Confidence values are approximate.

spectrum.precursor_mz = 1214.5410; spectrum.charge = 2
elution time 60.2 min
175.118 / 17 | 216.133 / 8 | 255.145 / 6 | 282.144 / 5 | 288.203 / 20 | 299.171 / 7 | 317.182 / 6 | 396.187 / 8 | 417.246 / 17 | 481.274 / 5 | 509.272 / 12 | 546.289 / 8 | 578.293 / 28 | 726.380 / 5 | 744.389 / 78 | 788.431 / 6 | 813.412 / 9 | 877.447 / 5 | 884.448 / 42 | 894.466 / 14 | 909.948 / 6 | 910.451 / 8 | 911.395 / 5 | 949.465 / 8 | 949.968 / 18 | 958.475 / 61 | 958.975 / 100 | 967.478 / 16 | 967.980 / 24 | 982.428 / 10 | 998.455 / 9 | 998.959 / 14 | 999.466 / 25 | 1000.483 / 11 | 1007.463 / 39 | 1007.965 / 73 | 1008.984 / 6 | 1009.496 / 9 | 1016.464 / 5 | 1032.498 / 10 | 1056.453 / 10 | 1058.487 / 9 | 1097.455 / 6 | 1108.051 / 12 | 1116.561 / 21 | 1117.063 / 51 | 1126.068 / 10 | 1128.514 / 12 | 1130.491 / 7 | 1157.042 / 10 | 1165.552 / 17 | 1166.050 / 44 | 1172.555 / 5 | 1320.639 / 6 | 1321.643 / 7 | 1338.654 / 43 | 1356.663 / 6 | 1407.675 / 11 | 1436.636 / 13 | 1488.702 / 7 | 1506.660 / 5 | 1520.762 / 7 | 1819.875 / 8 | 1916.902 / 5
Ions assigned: 175.118 (y(1) +R), 288.203 (y(2) +L), 417.246 (y(3) +E), 546.289 (y(4) +E), 744.389 (y(6) +PT), 911.395 (y(7) +S(ph)), 982.428 (y(8) +A), 1097.455 (y(9) +D), 1436.636 (y(12) +PIE), 1056.453 (y(18)++), 216.133 (b(2) +SK), 317.182 (b(3) +T), 726.380 (y(6)-H2O), 813.412 (y(7)-H3PO4), 884.448 (y(8)-H3PO4), 999.466 (y(9)-H3PO4), 1128.514 (y(10)-H3PO4), 1338.654 (y(12)-H3PO4), 1007.463 (y(18)-H3PO4++), 299.171 (b(3)-H2O), 894.466 (b(9)-H3PO4), 1165.552 (prec-H3PO4++), 282.144 (internal PPS), 396.187 (internal PPSN), 509.272 (internal PPSNL), 1007.965 (y(18)-H3PO4++ isotope), 1166.050 (prec-H3PO4++ isotope)
ID: SKTPPSNLS(ph)PIEDAS(ph)PTEELR (good) / SKTPPS(ph)NLSPIEDAS(ph)PTEELR (speculative)
The doubt is over which residue is modified.
Molecular formula: C96H160N26O43P2; Backbone bonds with an ion: 11 of 20; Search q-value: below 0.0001; Species: Mus musculus

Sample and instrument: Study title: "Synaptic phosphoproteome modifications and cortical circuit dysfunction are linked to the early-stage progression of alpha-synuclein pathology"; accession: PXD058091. The biological material was derived from Mus musculus. Experimental condition: strain: C57; material: sensorimotor cortex homogenate; treatment: monomeric alpha-synuclein (control); time: 3 months post-injection; extract: phosphopeptide enrichment (PolyMAC). Peptides were produced with trypsin as the protease. Instrument: Orbitrap Fusion Lumos, HCD.